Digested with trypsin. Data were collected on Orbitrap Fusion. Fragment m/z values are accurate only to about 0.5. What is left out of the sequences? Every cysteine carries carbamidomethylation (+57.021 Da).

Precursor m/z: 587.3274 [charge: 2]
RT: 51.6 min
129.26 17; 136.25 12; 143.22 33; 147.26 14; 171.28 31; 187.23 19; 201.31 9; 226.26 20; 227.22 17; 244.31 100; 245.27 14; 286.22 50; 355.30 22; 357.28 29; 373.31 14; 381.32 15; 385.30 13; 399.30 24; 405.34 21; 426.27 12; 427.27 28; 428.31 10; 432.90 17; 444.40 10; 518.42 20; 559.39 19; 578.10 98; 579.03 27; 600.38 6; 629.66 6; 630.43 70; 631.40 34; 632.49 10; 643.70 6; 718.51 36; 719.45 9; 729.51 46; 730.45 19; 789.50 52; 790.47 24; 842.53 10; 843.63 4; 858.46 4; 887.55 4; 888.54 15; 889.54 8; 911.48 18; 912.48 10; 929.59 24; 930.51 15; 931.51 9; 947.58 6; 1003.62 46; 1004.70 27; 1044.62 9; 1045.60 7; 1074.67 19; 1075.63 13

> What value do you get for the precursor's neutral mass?
From (m/z − 1.00728) × 2 we get 1172.640 Da.

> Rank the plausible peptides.
VADVASILGSNK [very high]

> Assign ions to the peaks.
147.26 is y(1); 405.34 is y(4); 518.42 is y(5); 718.51 is y(7); 789.50 is y(8); 888.54 is y(9); 1003.62 is y(10); 1074.67 is y(11); 171.28 is b(2); 286.22 is b(3); 385.30 is b(4); 129.26 is y(1)-H2O; 143.22 is a(2); 357.28 is a(4); 578.10 is prec-H2O(2+); 719.45 is y(7) 13C; 790.47 is y(8) 13C; 889.54 is y(9) 13C; 1004.70 is y(10) 13C; 1075.63 is y(11) 13C

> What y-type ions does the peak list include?
y1, y4, y5, y7, y8, y9, y10 and y11.

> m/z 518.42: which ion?
The peak at m/z 518.42 is assigned to y(5), which represents the last 5 residues (LGSNK), charge 1+.